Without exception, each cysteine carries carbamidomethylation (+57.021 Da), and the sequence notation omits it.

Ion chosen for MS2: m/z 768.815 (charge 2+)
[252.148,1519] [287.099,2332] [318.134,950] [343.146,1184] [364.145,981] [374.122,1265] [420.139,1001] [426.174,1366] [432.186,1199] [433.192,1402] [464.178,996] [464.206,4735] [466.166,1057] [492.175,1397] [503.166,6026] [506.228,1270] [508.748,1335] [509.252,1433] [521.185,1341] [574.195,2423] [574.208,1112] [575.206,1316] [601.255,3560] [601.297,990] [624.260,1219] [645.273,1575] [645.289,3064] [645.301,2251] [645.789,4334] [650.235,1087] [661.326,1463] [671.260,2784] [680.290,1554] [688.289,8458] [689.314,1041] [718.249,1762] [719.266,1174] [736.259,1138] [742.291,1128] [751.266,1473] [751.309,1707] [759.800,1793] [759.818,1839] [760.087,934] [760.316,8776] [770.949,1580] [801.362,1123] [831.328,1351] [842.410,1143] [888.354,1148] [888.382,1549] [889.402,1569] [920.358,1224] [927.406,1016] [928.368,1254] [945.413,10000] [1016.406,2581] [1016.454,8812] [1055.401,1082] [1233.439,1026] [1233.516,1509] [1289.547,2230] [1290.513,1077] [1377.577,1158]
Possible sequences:
1) CSGSEAGSLSHCER [very high]
Modified residues: only the fixed ones
Formula: C57H93N21O25S2
Theoretical neutral mass: 1535.6093 Da
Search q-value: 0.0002
Protein: Protein phosphatase Slingshot homolog 2 (Ssh2, Q5SW75)
Protein positions: 937-950
Protein's organism: Mus musculus
Fragment annotation: y8-H2O^2 at 464.206, b6-H2O at 574.195, y4 at 601.255, y12^2 at 645.273, y5-NH3 at 671.260, y13-NH3^2 at 680.290, y5 at 688.289, b8-H2O at 718.249, b8 at 736.259, prec-H2O^2 at 759.800, y6 at 801.362, b9-H2O at 831.328, y7 at 888.382, y8-H2O at 927.406, y8 at 945.413, y9 at 1016.454, b11-H2O at 1055.401, b12 at 1233.439, y12 at 1289.547

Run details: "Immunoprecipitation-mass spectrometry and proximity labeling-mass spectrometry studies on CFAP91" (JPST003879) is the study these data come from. The material is from Mus musculus. Sample details: method: nanoLC-MS/MS, timsTOF Pro. Proteolysis: trypsin.